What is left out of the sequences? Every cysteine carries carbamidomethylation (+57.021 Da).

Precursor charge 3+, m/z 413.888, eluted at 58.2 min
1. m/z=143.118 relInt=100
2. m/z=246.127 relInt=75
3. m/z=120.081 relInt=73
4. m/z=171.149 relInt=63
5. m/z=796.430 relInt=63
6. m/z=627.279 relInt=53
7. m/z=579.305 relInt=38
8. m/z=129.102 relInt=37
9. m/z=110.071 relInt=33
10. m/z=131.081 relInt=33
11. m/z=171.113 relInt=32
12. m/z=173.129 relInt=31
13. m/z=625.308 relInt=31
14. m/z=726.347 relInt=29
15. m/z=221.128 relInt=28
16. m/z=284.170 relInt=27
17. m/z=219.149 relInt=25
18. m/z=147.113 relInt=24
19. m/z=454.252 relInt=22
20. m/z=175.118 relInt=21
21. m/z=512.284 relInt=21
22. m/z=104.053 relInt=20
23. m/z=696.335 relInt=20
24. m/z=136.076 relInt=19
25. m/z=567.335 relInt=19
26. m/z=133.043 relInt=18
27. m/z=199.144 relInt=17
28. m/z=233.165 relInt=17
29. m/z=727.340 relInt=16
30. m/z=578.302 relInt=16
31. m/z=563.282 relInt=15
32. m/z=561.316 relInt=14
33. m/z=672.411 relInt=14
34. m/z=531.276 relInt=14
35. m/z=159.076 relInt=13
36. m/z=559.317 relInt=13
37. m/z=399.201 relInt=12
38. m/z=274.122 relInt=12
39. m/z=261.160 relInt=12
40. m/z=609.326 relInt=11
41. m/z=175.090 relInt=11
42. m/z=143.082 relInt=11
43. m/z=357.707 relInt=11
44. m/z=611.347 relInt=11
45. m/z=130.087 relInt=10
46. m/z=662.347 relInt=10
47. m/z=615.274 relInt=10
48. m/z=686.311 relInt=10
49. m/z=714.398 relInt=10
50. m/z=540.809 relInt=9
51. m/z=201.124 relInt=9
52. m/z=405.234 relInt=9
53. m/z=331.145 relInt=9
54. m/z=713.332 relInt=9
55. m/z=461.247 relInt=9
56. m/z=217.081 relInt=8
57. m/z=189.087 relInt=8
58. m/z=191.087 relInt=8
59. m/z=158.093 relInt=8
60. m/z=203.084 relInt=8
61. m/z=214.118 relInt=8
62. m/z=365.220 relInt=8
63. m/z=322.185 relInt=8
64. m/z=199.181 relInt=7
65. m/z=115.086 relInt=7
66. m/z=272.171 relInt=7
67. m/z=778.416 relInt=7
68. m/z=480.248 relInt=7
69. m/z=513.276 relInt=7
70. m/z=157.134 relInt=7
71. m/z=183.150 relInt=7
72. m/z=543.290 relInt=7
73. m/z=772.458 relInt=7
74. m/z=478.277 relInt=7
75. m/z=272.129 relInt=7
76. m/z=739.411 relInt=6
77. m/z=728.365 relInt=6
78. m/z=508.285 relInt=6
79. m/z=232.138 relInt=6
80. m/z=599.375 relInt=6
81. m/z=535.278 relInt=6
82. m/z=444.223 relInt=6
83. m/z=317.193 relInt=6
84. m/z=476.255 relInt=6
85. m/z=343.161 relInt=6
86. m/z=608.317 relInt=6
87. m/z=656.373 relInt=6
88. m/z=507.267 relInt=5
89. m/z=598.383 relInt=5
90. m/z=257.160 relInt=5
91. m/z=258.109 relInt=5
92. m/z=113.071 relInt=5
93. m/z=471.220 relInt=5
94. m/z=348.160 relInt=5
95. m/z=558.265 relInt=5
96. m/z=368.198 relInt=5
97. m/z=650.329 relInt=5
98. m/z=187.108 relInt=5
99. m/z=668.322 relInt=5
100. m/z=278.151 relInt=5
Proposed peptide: AVCIGGAVLDHK, 0.99
Chemical formula: C53H90N16O16S
Calculated mass: 1238.6441 Da
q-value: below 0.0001
Observed mass: 1238.642 Da
Identified fragments: [(143.12, "a2"), (796.43, "y8"), (129.10, "y1-H2O"), (110.07, "imm H"), (171.11, "b2"), (284.17, "y2"), (147.11, "y1"), (512.28, "y4"), (133.04, "imm C(cam)"), (399.20, "y3"), (611.35, "y5"), (130.09, "y1-NH3"), (331.15, "b3"), (778.42, "y8-H2O"), (739.41, "y7"), (728.37, "b8"), (535.28, "y10²⁺"), (444.22, "b4"), (558.27, "b6")]
Looks chimeric with: VVM[Oxidation]DFAK [z=2] - b2 199.14, y3 365.22, y4 480.25, y5 627.28, y6 726.35

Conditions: Protease for the digest: trypsin. Instrument: Orbitrap Exploris 480 (fragmentation by HCD).